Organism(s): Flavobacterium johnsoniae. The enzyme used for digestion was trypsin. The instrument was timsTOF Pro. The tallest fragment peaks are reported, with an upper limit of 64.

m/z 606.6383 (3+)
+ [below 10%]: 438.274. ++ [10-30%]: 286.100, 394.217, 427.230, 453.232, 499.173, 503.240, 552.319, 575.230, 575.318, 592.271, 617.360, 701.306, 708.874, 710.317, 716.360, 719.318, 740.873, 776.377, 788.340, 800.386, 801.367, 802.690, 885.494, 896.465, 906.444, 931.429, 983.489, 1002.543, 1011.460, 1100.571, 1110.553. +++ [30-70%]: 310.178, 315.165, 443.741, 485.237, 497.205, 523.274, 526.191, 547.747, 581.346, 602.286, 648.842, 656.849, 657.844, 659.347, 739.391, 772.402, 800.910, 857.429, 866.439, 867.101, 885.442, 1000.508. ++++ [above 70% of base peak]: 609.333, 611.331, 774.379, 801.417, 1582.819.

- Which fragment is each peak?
  286.100: b3-H2O
438.274: y3
552.319: y4
609.333: y5
656.849: y11++
701.306: b7-H2O
719.318: b7
772.402: y6
800.386: b8-H2O
801.367: b8-NH3
801.417: y14++
857.429: y15-NH3++
885.494: y7
983.489: y8-NH3
1000.508: y8

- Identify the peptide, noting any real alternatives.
  SESTTNVVN(+0.98)IYGNYKK
Conf.: probable, 95%
Competing matches: n/a

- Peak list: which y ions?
  y3, y4, y5, y6, y7, y8, y11 and y14.